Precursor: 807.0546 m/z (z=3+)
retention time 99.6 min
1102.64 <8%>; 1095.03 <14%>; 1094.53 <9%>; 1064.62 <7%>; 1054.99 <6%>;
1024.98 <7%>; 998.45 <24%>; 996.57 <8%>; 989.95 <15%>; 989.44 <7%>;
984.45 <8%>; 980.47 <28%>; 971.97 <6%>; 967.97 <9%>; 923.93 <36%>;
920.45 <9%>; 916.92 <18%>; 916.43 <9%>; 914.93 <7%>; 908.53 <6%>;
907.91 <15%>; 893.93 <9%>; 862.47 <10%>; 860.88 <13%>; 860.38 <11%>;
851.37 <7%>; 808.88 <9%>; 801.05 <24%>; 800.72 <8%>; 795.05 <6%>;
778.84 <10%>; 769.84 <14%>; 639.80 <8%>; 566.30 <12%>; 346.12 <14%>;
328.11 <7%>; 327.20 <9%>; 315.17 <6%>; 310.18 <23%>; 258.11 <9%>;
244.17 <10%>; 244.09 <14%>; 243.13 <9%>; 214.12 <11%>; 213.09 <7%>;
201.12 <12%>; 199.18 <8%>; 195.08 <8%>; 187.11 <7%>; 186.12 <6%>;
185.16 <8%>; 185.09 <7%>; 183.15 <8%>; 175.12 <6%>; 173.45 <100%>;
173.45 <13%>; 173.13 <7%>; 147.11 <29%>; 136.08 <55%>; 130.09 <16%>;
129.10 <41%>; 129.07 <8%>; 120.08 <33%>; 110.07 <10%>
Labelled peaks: 120.08: imm F, 129.07: b_2, 129.10: y_1-18, 130.09: y_1-17, 136.08: imm Y, 147.11: y_1, 186.12: y_2-18, 187.11: y_2-17, 244.09: int(GEG), 258.11: b_3, 315.17: y_3-18, 801.05: precursor-18^3+, 808.88: y_15^2+, 893.93: y_17^2+, 1024.98: y_19^2+
Proposed sequence: AGELDFGISQSDTAYQAFKGEGK [highly likely]
Mods: none | Elemental formula: C106H159N27O38 | Mass error: +3.3 ppm | Share of listed intensity explained: 30% | Backbone bonds with an ion: 6 of 22 | Protein match: TRAP transporter solute receptor, TAXI family (SMUL_0406, A0AA86DX76) | Position in protein: 74-96 | Protein's organism: Sulfurospirillum multivorans | Neutral mass: 2418.142 Da | Residues the ladder does not order: A1-G2, D5-F6, G7-I8, S9-G22

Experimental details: Organisms in this study: Sulfurospirillum multivorans and Sulfurospirillum cavolei NBRC 109482. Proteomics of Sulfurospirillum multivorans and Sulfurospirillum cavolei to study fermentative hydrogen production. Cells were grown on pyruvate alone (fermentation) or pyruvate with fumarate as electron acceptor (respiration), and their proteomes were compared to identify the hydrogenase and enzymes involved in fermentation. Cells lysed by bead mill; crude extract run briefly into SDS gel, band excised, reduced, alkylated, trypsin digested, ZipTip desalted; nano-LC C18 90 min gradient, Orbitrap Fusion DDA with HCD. Sample conditions: material: cells; extract: crude extract, short SDS gel cleanup. The digestion used trypsin. Run on Orbitrap Fusion, fragmented with HCD.